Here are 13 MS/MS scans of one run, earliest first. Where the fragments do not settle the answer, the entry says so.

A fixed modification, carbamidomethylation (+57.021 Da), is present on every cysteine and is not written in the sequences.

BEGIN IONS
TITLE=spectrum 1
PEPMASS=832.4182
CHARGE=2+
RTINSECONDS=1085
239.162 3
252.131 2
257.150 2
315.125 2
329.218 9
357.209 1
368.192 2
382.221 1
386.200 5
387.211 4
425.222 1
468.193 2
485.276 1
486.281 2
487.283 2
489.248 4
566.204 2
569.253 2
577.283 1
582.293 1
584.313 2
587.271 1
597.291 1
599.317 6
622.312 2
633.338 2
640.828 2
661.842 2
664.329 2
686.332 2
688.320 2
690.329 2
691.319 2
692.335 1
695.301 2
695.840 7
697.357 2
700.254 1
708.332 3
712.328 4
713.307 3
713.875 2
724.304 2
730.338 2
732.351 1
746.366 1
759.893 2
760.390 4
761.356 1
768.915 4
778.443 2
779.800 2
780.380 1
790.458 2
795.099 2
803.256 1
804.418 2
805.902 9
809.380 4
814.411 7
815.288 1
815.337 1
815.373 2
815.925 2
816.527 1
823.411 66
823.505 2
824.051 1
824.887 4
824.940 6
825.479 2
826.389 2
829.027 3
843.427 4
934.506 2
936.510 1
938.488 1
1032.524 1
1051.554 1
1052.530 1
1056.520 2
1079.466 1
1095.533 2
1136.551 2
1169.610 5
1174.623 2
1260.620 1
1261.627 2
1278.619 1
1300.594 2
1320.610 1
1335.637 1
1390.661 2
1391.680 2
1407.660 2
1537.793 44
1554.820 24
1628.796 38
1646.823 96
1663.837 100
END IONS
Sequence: QKETQDLLNSCTVK
Chance of being right: 90%
Cleavages seen: 5 of 13; Residues whose order the peaks leave open: Q1-K2, T4-D6, N9-K14
Labelled peaks:
ion	m/z
y3-H2O	329.218
b3-H2O	368.192
b3	386.200
y4-H2O	489.248
b5-H2O	597.291
y6-H2O	690.329
y6-NH3	691.319
y12-NH3²⁺	695.840
y6	708.332
b6-H2O	712.328
b6-NH3	713.307
b6	730.338
parent-H2O²⁺	823.411
b7-NH3	826.389
b7	843.427
y8	934.506
b8-H2O	938.488
b9-H2O	1052.530
y11-H2O	1260.620
y11-NH3	1261.627
y11	1278.619
b11-NH3	1300.594
y12-NH3	1390.661
y12	1407.660

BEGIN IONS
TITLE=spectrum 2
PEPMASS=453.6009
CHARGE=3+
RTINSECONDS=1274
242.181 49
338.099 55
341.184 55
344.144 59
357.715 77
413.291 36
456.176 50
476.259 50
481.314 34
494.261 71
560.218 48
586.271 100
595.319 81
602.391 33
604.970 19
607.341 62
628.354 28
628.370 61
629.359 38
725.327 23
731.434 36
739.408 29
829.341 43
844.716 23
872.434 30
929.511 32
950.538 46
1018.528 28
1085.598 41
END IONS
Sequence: KLVASEEDVIKK
Chance of being right: 90%
Cleavages seen: 3 of 11; Residues whose order the peaks leave open: K1-E6, V9-K12
Labelled peaks:
ion	m/z
int(EDV)	344.144
b5-H2O	481.314
y5	602.391
y11-NH3²⁺	607.341
b6	628.370
y6	731.434
b7-H2O	739.408
b8	872.434

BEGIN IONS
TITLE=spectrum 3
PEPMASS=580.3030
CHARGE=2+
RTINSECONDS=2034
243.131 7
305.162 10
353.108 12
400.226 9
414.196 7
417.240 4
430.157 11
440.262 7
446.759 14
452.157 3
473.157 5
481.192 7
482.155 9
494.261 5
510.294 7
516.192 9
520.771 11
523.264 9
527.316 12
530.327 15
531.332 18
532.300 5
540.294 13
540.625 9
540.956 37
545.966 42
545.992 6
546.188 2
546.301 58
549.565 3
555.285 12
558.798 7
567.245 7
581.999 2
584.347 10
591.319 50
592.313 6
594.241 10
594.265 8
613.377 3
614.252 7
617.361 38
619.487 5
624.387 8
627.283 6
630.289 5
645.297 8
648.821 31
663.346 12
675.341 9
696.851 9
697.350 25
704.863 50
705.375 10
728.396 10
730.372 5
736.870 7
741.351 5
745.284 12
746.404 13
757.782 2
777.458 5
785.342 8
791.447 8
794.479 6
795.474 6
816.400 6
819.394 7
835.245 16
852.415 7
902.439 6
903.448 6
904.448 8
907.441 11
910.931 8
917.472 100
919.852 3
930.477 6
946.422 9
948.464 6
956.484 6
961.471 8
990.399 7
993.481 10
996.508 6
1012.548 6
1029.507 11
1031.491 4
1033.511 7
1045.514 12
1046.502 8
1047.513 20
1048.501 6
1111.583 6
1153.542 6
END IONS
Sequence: IEGNESLLER
Chance of being right: 99%
Cleavages seen: 6 of 9; Protein match: Uncharacterized protein (Fjoh_4154, A5FCA6); Protein's organism: Flavobacterium johnsoniae; Residues whose order the peaks leave open: G3-N4, L8-R10
Labelled peaks:
ion	m/z
b2	243.131
y3-NH3	400.226
b4	414.196
y3	417.240
y4	530.327
y5	617.361
y6-H2O	728.396
y6	746.404
y8	917.472
y9	1046.502

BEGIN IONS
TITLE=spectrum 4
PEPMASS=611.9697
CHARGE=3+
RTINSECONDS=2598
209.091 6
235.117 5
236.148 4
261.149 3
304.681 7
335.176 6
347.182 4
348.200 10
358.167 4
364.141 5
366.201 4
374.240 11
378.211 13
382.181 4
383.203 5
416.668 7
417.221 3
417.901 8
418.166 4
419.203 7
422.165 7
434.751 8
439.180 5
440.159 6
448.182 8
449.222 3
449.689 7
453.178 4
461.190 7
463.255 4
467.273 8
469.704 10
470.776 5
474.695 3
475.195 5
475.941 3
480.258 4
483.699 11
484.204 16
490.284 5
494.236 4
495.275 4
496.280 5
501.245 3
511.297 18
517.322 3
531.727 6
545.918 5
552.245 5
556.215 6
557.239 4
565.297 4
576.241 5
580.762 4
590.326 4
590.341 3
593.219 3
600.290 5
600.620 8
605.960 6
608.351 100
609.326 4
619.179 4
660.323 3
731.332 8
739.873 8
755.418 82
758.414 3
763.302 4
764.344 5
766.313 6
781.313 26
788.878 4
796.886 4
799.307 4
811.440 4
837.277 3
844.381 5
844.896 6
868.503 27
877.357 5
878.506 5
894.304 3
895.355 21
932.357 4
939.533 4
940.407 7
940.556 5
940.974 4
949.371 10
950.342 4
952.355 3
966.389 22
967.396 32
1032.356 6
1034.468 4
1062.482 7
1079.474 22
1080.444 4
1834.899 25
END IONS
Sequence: EIDHGNDNAIFPHINK
Chance of being right: 99%
Cleavages seen: 10 of 15; Protein match: Signal peptidase I (SAMN05444388_103189, A0A1M5KRY5); Protein's organism: Flavobacterium johnsoniae; Residues whose order the peaks leave open: E1-D3, H4-G5, N6-D7, I14-N15
Labelled peaks:
ion	m/z
int(PH)	235.117
y5²⁺	304.681
int(PHI)	348.200
b3	358.167
y3	374.240
y6²⁺	378.211
y7²⁺	434.751
b8-H2O²⁺	439.180
b8²⁺	448.182
b9-H2O²⁺	474.695
b9²⁺	483.699
int(IFPH)	495.275
y4	511.297
b10-NH3²⁺	531.727
b5	552.245
parent-H2O³⁺	605.960
y5	608.351
y6	755.418
b7-H2O	763.302
b7	781.313
b15²⁺	844.381
y7	868.503
b8-H2O	877.357
b8	895.355
y8	939.533
b9-NH3	949.371
b9	966.389
b10	1079.474

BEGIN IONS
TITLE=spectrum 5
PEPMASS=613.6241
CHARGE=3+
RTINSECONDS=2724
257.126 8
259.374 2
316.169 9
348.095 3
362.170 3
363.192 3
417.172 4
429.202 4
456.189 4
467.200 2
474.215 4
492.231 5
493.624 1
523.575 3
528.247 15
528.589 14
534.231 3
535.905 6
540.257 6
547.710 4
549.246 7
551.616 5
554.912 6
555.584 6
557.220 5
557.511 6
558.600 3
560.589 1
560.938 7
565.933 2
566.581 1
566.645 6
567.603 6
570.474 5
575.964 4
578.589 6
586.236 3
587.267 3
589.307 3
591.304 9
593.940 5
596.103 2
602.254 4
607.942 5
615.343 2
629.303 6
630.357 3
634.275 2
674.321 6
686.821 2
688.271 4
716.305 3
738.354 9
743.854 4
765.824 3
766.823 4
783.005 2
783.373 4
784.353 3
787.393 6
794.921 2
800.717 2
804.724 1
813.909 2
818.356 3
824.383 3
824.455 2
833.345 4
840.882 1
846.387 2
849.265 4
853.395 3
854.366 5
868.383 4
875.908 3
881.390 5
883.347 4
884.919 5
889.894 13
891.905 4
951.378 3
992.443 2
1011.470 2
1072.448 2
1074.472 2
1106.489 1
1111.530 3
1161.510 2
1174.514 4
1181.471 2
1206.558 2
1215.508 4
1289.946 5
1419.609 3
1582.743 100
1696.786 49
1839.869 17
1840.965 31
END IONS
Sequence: AANPNNFEKDFVETDK
Chance of being right: 99%
Cleavages seen: 7 of 15; Protein match: Cytochrome c-type biogenesis protein CcsB (SAMN05444388_11031, A0A1M5SLW5); Protein's organism: Flavobacterium johnsoniae; Residues whose order the peaks leave open: P4-N6, F7-K9, D10-F11, T14-K16
Labelled peaks:
ion	m/z
b3	257.126
int(DFV)	362.170
y3	363.192
y4-H2O	474.215
y4	492.231
y5	591.304
parent-NH3³⁺	607.942
y10²⁺	629.303
b12²⁺	674.321
y7	853.395
y15-NH3²⁺	875.908
y13	1582.743
y14	1696.786

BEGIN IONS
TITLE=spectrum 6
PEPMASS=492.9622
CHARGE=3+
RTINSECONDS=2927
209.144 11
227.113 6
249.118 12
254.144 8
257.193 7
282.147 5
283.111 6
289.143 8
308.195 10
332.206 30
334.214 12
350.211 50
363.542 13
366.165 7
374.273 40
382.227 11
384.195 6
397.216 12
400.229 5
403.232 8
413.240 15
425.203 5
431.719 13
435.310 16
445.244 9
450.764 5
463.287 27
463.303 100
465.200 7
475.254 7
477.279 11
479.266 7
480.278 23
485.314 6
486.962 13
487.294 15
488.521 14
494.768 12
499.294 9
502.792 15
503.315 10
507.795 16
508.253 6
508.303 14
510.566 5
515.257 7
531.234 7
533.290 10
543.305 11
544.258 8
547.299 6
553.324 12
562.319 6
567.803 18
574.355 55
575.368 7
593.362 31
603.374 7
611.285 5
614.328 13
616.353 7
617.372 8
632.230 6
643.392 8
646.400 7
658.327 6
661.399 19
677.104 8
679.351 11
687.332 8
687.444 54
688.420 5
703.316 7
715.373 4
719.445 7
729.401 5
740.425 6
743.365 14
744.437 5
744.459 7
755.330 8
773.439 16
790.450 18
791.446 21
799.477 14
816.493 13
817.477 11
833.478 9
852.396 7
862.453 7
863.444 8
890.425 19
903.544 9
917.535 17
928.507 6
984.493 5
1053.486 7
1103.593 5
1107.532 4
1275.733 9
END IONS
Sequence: HVLIPTEIAEVKK
Chance of being right: 99%
Cleavages seen: 7 of 12; Protein match: Hypothetical lipoprotein (Fjoh_0820, A5FLS2); Protein's organism: Flavobacterium johnsoniae; Residues whose order the peaks leave open: H1-I4, V11-K13
Labelled peaks:
ion	m/z
a2	209.144
b3-H2O	332.206
y3	374.273
y7-NH3²⁺	400.229
int(IAEV)	413.240
a4	435.310
y8-NH3²⁺	450.764
b4	463.303
y4-H2O	485.314
parent-H2O³⁺	486.962
parent-NH3³⁺	487.294
y4	503.315
y9²⁺	507.795
b10-H2O²⁺	543.305
y5	574.355
b6-H2O	643.392
b6	661.399
y6	687.444
b7	790.450
y7	816.493
b8	903.544
y8	917.535
b10	1103.593

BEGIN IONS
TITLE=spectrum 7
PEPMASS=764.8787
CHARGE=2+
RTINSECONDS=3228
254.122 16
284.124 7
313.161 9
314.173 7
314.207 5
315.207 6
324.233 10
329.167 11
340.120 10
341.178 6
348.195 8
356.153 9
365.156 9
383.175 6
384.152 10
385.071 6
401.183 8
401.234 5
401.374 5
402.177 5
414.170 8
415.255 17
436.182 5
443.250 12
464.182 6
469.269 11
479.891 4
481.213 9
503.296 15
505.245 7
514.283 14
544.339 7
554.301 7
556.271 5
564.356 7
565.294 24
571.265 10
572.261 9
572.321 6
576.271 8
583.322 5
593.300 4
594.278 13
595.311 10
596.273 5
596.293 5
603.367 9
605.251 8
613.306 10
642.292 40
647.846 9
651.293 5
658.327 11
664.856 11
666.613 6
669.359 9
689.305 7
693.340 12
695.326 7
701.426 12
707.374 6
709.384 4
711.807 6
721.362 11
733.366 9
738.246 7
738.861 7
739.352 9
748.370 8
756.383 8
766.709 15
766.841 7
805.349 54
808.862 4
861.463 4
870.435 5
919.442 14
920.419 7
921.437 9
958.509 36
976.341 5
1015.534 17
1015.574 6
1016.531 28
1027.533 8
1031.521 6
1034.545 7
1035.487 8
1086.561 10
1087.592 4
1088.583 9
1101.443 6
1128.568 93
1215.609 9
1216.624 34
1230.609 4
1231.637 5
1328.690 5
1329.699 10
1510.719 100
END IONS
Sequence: QGNTPLLYACYTK
Chance of being right: 45%
Alternatives: QGNTPLIYACYTK, probability 45%
Leucine and isoleucine cannot be told apart here.
Labelled peaks, taking the likeliest candidate:
ion	m/z
b4-H2O	383.175
b4-NH3	384.152
b4	401.183
b5-NH3	481.213
y9-NH3²⁺	556.271
y4	571.265
b6-H2O	593.300
b6-NH3	594.278
y5	642.292
b7-NH3	707.374
y6	805.349
b8-NH3	870.435
b9	958.509
y8	1031.521
y9	1128.568

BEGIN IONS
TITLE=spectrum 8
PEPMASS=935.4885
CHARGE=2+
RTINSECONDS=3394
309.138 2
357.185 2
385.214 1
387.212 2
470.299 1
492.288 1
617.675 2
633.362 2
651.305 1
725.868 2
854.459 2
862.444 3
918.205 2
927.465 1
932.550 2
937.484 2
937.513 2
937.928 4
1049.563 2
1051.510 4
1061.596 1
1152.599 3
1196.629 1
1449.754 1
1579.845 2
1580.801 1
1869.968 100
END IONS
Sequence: YKEVLSVLESATDKCK
Chance of being right: 90%
Cleavages seen: 7 of 15; Residues whose order the peaks leave open: Y1-E3, V4-L5, S6-V7, S10-A11, T12-C15
Labelled peaks:
ion	m/z
b5	633.362
y5	651.305
b15²⁺	862.444
b8	932.550
y9	1051.510
b9	1061.596
y13	1449.754
parent	1869.968

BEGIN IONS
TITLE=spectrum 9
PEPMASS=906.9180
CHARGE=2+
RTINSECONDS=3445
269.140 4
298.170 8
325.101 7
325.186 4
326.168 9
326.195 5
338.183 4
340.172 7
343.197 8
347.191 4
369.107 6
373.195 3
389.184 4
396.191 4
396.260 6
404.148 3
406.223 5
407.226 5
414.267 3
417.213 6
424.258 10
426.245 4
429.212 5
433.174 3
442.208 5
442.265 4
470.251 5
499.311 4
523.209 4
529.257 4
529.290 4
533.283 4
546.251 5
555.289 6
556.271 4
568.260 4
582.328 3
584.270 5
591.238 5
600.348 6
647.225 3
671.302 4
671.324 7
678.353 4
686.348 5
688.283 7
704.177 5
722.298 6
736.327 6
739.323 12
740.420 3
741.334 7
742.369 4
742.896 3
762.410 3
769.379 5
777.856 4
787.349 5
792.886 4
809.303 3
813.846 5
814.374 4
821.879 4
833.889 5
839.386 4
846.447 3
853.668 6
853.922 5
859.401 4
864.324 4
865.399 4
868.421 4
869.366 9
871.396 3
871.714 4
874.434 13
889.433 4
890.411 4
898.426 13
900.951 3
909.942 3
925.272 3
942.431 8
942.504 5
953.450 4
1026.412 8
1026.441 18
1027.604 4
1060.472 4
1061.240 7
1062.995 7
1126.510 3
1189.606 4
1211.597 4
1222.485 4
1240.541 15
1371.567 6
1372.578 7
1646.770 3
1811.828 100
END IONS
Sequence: QITVMDVSAEYNDEAK
Chance of being right: 90%
Cleavages seen: 7 of 15; Protein match: 2TM domain-containing protein (SAMN05444388_102487, A0A1M6WWH5); Protein's organism: Flavobacterium johnsoniae; Residues whose order the peaks leave open: Q1-T3, D6-V7, A9-E10, Y11-D13, E14-K16
Labelled peaks:
ion	m/z
b3-H2O	325.186
b3-NH3	326.168
b3	343.197
y3	347.191
b4-H2O	424.258
int(MDVS)	433.174
b4	442.265
b5-H2O	555.289
b5-NH3	556.271
b6-NH3	671.302
y6-NH3	722.298
y6	739.323
b7-H2O	769.379
y15-H2O²⁺	833.889
b8	874.434
y9	1026.441
y11	1240.541
y12	1371.567
y12 isotope	1372.578

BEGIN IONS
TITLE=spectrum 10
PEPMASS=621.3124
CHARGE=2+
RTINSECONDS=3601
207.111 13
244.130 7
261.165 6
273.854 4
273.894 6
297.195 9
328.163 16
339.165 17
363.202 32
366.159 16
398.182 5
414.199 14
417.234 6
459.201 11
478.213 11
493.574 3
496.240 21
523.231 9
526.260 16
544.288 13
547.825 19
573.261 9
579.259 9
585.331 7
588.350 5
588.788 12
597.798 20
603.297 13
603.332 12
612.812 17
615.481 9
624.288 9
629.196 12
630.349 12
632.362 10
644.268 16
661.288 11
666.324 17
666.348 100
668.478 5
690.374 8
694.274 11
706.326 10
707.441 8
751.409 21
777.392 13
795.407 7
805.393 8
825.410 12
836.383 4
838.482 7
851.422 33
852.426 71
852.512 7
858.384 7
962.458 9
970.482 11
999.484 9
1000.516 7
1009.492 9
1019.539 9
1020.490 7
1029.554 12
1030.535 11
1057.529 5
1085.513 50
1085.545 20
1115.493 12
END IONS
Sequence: GVSFGQGIDFSK
Chance of being right: 90%
Cleavages seen: 5 of 11; Residues whose order the peaks leave open: G1-V2, G5-Q6, G7-I8, D9-K12
Labelled peaks:
ion	m/z
b3	244.130
y3-H2O	363.202
int(QGID)	414.199
y4	496.240
y6	666.348
y7-NH3	777.392
y8	851.422
y10	1085.513

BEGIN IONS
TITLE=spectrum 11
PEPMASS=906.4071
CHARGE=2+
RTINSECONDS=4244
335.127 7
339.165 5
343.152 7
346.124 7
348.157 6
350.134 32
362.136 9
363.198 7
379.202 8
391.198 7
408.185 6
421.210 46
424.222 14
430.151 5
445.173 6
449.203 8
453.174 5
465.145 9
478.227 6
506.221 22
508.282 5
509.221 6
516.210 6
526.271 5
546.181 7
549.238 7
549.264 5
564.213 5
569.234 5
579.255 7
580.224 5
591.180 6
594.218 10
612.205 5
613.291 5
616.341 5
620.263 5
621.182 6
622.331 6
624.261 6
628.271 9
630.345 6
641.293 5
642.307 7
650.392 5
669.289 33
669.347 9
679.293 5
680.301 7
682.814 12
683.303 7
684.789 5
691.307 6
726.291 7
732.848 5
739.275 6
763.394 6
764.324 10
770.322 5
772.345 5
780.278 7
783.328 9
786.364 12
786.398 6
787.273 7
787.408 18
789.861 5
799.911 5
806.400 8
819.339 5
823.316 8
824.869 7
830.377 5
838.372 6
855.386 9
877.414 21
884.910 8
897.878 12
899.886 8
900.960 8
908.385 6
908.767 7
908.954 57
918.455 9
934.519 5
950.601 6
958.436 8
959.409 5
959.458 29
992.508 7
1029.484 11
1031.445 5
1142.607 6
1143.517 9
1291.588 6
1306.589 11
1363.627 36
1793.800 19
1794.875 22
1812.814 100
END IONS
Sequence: YADVGYNAGDFESYLK
Chance of being right: 99%
Cleavages seen: 8 of 15; Protein match: Phosphoribosylformylglycinamidine synthase (purL, A5FAQ1); Protein's organism: Flavobacterium johnsoniae; Residues whose order the peaks leave open: A2-D3, G9-D10, F11-K16
Labelled peaks:
ion	m/z
b3	350.134
b4	449.203
a5	478.227
b5	506.221
a6	641.293
b6	669.289
b7	783.328
y6	786.398
y15²⁺	824.869
y8	958.436
y9	1029.484
y10	1143.517
y11	1306.589
y12	1363.627

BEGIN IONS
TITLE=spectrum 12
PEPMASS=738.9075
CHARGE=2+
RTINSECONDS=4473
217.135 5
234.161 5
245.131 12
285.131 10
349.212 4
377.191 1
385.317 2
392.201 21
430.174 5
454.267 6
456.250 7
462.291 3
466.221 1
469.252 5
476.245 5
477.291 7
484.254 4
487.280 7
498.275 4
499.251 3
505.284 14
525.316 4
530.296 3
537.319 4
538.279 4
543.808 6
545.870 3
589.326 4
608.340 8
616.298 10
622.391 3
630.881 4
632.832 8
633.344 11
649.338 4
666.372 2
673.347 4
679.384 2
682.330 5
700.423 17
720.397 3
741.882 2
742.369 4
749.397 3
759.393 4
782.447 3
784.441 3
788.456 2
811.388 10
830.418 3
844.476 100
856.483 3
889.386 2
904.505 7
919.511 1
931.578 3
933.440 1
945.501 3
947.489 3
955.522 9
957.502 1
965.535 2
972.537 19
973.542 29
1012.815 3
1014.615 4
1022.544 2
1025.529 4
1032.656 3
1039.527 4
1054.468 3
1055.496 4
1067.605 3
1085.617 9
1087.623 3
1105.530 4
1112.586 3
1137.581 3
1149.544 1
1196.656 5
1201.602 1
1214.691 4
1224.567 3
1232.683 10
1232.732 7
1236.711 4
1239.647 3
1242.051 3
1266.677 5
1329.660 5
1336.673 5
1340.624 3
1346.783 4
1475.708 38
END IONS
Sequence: MIFLQGSPILTEK
Chance of being right: 90%
Cleavages seen: 5 of 12; Residues whose order the peaks leave open: M1-I2, G6-S7, P8-K13
Labelled peaks:
ion	m/z
a2	217.135
b2	245.131
b3	392.201
a4	477.291
b4	505.284
y11-NH3²⁺	608.340
b5	633.344
y6	700.423
y8	844.476
y9	972.537
y10-H2O	1067.605
y10	1085.617
y11	1232.683

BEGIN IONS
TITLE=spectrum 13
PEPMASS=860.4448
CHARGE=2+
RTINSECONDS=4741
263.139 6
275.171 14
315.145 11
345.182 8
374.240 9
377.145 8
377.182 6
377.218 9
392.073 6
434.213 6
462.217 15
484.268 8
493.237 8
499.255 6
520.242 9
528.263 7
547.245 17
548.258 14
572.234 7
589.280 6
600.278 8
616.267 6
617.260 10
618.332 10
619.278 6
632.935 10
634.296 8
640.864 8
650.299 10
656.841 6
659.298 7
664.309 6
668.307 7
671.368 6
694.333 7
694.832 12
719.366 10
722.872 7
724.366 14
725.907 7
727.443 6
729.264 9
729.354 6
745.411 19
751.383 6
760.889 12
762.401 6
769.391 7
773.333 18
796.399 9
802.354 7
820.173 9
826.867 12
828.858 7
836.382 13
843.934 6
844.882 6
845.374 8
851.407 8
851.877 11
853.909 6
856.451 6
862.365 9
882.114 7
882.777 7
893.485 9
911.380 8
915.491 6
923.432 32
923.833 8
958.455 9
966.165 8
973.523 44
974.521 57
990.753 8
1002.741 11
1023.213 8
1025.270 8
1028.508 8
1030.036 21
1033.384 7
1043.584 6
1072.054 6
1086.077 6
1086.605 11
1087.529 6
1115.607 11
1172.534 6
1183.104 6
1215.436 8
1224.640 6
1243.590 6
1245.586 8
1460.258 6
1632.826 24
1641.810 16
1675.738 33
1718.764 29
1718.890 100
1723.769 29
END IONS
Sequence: SLGFDNLDLEEIVGAK
Chance of being right: 90%
Cleavages seen: 6 of 15; Protein match: Signal transducer regulating beta-lactamase production, contains metallopeptidase domain (SAMN05444388_104375, A0A1M5N0E9); Protein's organism: Flavobacterium johnsoniae; Residues whose order the peaks leave open: S1-D5, D8-L9, E10-I12, G14-K16
Labelled peaks:
ion	m/z
y3	275.171
y4	374.240
b5	520.242
b6-H2O	616.267
b6-NH3	617.260
y13-H2O²⁺	722.872
b7-H2O	729.354
y7	745.411
y14-H2O²⁺	751.383
b8-NH3	845.374
b9-NH3	958.455
y9	973.523
y10	1086.605

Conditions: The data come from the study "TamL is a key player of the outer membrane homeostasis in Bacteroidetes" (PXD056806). Species: Flavobacterium johnsoniae. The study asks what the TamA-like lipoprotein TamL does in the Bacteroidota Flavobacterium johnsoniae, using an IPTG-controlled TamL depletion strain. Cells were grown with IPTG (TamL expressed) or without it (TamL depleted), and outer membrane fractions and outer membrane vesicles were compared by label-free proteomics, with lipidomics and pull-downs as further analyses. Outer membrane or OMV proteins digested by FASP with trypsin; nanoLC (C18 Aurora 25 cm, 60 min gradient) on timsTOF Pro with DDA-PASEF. Digested with trypsin. Measured on timsTOF Pro.